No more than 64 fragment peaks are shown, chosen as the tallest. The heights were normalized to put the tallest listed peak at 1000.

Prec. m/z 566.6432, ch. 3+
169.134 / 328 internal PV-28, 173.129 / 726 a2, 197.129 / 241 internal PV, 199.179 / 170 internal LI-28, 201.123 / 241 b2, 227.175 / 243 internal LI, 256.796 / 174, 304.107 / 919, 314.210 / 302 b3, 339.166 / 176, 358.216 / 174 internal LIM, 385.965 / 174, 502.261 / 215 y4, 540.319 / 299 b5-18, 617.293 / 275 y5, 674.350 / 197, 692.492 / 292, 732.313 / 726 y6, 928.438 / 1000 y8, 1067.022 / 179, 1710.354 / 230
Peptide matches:
- TVLIMVIPVDDETPR (confidence 0.90)
Modified residues: none | Elemental formula: C75H128N18O24S | Calculated mass: 1696.9070 Da | Precursor error: +0.5 ppm | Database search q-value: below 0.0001 | Species: Bos taurus | Precursor neutral mass: 1696.908 Da | Order taken from the database: T1-V2, I4-I7, P8-V9, E12-R15

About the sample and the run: Sample organism: Bos taurus. Sample conditions: material: anterior pituitary; time: 21 weeks of age. Enzyme: trypsin. Instrument: Q Exactive HF (fragmentation by HCD).